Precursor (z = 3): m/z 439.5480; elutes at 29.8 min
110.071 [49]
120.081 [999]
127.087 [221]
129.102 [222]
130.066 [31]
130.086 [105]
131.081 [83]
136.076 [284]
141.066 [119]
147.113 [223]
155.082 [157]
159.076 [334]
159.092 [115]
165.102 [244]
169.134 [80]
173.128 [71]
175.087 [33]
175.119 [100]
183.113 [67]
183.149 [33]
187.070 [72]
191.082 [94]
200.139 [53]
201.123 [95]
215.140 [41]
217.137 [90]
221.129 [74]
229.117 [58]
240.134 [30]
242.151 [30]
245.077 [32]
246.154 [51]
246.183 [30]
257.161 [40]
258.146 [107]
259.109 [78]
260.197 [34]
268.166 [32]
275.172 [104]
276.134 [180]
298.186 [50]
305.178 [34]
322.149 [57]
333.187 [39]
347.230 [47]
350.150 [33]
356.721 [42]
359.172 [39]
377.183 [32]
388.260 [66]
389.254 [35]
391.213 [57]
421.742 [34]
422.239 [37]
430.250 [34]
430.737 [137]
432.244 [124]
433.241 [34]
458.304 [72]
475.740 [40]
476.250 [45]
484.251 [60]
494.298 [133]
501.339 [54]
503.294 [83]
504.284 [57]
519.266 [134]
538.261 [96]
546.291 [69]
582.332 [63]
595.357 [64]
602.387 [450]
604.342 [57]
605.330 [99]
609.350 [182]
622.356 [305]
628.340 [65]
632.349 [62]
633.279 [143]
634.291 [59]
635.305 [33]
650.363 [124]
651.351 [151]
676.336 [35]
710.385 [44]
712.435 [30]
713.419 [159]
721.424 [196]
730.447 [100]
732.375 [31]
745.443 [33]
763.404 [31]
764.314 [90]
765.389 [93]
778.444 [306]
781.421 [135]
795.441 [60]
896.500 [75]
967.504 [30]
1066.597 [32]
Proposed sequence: GEYWADHPTIK (confidence 99%)
Elemental formula: C61H85N15O18
Calculated mass: 1315.6197 Da
Precursor error: +1.9 ppm
Share of listed intensity explained: 20%
Cleavages seen: 8 of 10
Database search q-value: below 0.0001
Explained peaks:
mz,ion
110.071,imm(H)
129.102,y1-H2O
130.086,y1-NH3
136.076,imm(Y)
147.113,y1
159.076,a2
159.092,imm(W)
187.070,b2
260.197,y2
298.186,y5++
391.213,y7++
458.304,y4
475.740,y8-NH3++
484.251,y8++
595.357,y5
710.385,y6
763.404,y7-H2O
781.421,y7
967.504,y8
Probably co-isolated: TGVQFTVK (2+, m/z 440.25): y2 246.183, b3 258.146, y3 347.230, y4 494.298, y5 622.356, y6 721.424, y7 778.444

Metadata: The sample was prepared from Mus musculus. Sample details: material: primary myoblasts; genotype: floxed control (Tnf flox); time: 2 days differentiation; extract: cytoplasmic protein fraction. The protease here was trypsin. Instrument and fragmentation method: Orbitrap Exploris 480, HCD.